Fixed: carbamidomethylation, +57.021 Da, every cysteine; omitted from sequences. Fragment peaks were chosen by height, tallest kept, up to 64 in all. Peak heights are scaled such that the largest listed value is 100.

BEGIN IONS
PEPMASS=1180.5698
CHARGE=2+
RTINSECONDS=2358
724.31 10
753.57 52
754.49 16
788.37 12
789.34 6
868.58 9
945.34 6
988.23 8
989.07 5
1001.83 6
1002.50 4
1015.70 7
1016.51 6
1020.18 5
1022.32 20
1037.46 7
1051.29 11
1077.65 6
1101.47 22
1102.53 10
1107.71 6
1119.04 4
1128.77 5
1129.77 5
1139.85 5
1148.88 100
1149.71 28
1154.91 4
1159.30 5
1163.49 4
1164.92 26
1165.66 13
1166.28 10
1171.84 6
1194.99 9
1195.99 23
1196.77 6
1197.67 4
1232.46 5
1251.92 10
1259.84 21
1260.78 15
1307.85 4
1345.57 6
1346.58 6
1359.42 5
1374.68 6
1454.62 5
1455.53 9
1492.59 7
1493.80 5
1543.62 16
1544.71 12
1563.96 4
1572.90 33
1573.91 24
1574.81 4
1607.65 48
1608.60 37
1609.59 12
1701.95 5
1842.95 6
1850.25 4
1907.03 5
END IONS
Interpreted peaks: 753.57 = y_7 | 868.58 = y_8 +D | 1015.70 = y_9 +F | 1128.77 = y_10 +L | 1259.84 = y_11 +M | 1374.68 = y_12 +D | 1572.90 = y_14 +PT | 1701.95 = y_15 +E | 1022.32 = y_18 2+ +HGM[+15.9949] | 788.37 = b_7 | 1101.47 = b_10 +PTD | 1232.46 = b_11 +M | 1345.57 = b_12 +L | 1492.59 = b_13 +F | 1607.65 = b_14 +D | 1051.29 = b_19 2+ | 754.49 = y_7 iso1 | 789.34 = b_7 iso1 | 1102.53 = b_10 iso1 | 1129.77 = y_10 iso1 | 1260.78 = y_11 iso1 | 1346.58 = b_12 iso1 | 1573.91 = y_14 iso1 | 1608.60 = b_14 iso1
Sequence: GMEHGM[+15.9949]EPTDMLFDPLALVIK
Assignment confidence: fairly confident
Could also be: GM[+15.9949]EHGMEPTDMLFDPLALVIK - doubtful
Molecular formula: C104H166N24O32S3
Monoisotopic mass: 2359.1262 Da
Explained intensity: 48%
Protein: Carbon monoxide dehydrogenase (acsE, A0A0U3EME7)
Position in protein: 151-171
Species: Eubacterium limosum
Neutral mass: 2359.125 Da
Residues the ladder does not order: G1-E3, H4-M6, P8-T9, P15-V19, I20-K21

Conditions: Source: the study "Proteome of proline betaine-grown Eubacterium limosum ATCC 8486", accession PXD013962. The sample was sourced from Eubacterium limosum. Conditions of this sample: strain: ATCC 8486; material: cells; medium: defined medium with 50 mM proline betaine; treatment: growth substrate proline betaine. Protease used: trypsin. The experiment used Orbitrap Fusion as its mass spectrometer. Fragment tolerance: 0.5 m/z.